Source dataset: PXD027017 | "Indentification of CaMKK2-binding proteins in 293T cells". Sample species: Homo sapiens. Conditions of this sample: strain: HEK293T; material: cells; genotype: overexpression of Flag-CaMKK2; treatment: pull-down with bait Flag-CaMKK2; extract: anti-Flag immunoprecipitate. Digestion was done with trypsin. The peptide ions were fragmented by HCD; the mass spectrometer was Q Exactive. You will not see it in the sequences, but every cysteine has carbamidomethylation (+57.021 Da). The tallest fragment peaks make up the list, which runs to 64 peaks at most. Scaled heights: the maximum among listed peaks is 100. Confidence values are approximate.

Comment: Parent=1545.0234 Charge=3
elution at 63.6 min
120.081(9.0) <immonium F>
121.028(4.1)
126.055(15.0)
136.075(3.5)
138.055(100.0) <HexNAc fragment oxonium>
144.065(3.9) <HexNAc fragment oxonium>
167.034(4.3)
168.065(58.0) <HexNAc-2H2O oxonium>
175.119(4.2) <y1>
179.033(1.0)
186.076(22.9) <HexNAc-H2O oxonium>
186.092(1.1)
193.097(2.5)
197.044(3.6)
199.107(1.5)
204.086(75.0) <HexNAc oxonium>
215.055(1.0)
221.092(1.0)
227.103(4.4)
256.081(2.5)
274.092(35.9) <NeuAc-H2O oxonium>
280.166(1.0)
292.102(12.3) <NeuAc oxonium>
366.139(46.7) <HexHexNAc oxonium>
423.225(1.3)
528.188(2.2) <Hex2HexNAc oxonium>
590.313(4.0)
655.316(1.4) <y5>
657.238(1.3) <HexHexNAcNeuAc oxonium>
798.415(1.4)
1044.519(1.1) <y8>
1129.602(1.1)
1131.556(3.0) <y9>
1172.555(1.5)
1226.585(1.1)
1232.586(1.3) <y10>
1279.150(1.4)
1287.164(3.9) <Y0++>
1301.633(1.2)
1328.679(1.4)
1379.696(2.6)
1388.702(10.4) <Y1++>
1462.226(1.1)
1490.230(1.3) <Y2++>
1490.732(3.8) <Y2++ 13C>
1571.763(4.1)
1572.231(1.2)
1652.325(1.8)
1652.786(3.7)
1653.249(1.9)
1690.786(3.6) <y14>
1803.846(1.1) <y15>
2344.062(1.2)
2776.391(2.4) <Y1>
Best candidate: VTQNLTLIEESLTSEFIHDIDR carrying about 2060 Da of N-glycan of unsettled composition
Certainty: high, 90%